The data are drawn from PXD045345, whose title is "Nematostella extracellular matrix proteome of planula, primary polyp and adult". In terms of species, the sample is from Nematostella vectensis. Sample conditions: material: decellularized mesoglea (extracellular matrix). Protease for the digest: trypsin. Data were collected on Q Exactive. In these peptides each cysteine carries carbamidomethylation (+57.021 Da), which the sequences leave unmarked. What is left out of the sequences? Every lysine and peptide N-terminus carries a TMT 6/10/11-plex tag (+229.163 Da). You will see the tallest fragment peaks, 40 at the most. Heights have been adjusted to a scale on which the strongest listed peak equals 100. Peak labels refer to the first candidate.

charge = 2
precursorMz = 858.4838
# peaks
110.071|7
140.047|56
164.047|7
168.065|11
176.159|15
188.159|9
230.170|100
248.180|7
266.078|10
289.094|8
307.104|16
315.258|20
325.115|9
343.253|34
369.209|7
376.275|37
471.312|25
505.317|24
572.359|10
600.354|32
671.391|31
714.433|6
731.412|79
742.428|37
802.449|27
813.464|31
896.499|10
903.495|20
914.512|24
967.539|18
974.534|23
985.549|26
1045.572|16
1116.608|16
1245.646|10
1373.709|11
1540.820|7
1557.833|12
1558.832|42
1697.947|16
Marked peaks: {"y1": 376.275, "y2": 505.317, "y4": 731.412, "y5": 802.449, "y6": 903.495, "y7": 974.534, "y8": 1045.572, "y9": 1116.608, "y10": 1245.646, "y11": 1373.709, "b1": 343.253, "b2": 471.312, "b3": 600.354, "b4": 671.391, "b5": 742.428, "b6": 813.464, "b7": 914.512, "b8": 985.549, "b7-H2O": 896.499, "b8-H2O": 967.539, "a1": 315.258, "a3": 572.359, "a5": 714.433, "cleaved tag": 230.170}
Candidates:
  LQEAAATAPEEK | 0.99
Mods: only the fixed ones; Chemical formula: C69[13C]8H128N16[15N]2O25; Theoretical neutral mass: 1714.9507 Da; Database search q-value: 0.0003; Observed mass: 1714.953 Da; Order taken from the database: P9-E10